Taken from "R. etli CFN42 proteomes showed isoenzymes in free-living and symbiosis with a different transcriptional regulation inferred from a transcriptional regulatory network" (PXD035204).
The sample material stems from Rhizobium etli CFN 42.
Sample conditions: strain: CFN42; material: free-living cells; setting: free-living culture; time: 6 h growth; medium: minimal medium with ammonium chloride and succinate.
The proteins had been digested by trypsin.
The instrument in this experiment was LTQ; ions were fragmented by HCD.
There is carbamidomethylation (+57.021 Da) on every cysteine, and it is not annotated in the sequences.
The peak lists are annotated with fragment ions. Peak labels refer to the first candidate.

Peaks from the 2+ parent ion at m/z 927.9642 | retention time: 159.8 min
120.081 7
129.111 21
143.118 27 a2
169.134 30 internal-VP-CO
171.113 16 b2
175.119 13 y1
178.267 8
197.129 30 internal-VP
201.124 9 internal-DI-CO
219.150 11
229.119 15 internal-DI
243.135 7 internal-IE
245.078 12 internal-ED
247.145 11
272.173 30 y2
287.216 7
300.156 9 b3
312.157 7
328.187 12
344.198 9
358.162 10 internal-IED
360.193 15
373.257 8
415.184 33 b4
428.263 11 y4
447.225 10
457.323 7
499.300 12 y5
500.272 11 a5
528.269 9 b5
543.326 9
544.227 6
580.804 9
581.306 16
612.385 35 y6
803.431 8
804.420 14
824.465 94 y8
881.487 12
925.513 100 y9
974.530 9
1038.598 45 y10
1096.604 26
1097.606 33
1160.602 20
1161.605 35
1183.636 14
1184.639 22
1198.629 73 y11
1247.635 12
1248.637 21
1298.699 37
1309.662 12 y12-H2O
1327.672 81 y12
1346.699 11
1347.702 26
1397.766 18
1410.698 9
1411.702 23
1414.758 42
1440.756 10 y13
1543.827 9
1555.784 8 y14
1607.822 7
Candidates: {"GIEDIECITPDLAGVPR": "near certain"}
Monoisotopic mass: 1853.9193 Da
Precursor error: -2.9 ppm
Cleavages seen: 13 of 16
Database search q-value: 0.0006
Protein: Glutamine synthetase protein (glnA1, Q2KCB4)
Position in protein: 44-60
Neutral mass: 1853.914 Da
Residues whose order the peaks leave open: G1-I2, P10-D11, G14-V15
Probable co-eluting peptide: VFPVYSPM(ox)IESVDVVR [z=2] - b2 247.145, b3 344.198, y3 373.257, y7 803.431, y10 1160.602, y11 1247.635, y12 1410.698